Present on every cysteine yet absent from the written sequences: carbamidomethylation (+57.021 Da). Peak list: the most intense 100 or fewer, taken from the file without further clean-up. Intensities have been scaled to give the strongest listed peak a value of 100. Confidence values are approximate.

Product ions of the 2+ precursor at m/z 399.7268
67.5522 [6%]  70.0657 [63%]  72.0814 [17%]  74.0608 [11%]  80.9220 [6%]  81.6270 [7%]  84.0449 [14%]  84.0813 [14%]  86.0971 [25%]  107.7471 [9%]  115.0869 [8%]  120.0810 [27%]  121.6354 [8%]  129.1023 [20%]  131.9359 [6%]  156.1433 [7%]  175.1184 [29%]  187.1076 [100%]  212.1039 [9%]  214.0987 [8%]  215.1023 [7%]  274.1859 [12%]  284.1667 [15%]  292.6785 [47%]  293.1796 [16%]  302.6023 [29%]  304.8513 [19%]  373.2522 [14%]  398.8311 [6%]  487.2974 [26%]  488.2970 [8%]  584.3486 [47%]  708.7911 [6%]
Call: DVPNVVR, 99%
PTMs: none
Precursor mass error: -0.6 ppm
Bonds covered: 5 of 6
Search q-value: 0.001
Organism: Aspergillus brasiliensis
Observed mass: 797.439 Da
Peak assignments: {"175.1184": "y1", "274.1859": "y2", "373.2522": "y3", "487.2974": "y4", "584.3486": "y5", "292.6785": "y5^2", "284.1667": "y5-NH3^2", "187.1076": "a2", "212.1039": "int. PN", "70.0657": "imm P", "72.0814": "imm V", "293.1796": "y5^2+i", "488.2970": "y4+i"}

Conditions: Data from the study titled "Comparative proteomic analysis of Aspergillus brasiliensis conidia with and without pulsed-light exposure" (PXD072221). The sample was sourced from Aspergillus brasiliensis CBS 101740. Sample details: strain: CBS 101740; material: conidia; treatment: untreated control; dose: 0 J/cm2. Proteins were cut into peptides with trypsin. Spectra from Q Exactive HF.